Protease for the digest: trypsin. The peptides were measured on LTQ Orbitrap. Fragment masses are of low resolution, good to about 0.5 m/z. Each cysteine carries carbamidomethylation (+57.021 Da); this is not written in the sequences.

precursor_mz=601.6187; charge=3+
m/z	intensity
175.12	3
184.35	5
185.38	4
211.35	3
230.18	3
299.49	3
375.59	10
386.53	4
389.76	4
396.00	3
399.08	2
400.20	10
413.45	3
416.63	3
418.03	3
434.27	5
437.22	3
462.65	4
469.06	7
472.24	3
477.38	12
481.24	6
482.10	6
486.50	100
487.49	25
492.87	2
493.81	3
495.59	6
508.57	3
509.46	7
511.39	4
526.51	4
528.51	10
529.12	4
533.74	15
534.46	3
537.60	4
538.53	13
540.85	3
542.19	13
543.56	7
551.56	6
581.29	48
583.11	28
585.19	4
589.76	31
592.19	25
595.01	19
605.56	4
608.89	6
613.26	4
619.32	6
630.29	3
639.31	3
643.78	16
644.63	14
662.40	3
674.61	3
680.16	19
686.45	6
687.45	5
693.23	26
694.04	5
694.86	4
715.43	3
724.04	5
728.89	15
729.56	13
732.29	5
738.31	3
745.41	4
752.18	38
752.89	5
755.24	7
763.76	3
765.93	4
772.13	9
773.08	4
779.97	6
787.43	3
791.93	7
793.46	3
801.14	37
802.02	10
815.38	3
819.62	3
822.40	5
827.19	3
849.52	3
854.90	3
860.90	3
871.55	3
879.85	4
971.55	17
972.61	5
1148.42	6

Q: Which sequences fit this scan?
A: TTGSAVAS[+79.9663]PTTGYRPTR
Confidence: 95%

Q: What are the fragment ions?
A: y6^2 (375.59), b5-H2O or y10-H2O^3 (400.20), b10^2 (477.38), y13^3 (486.50), y11-H3PO4^2 (595.01), y11^2 (643.78), y13-H3PO4^2 (680.16), y12^2 (693.23), b15-H3PO4^2 (715.43), y13^2 (728.89), y15-H3PO4^2 (752.18), b8 (755.24), b16-H3PO4^2 (765.93), y14^2 (772.13), y15^2 (801.14)

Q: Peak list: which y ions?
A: y6, y11, y12, y13, y14 and y15.

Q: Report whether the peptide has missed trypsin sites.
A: None present.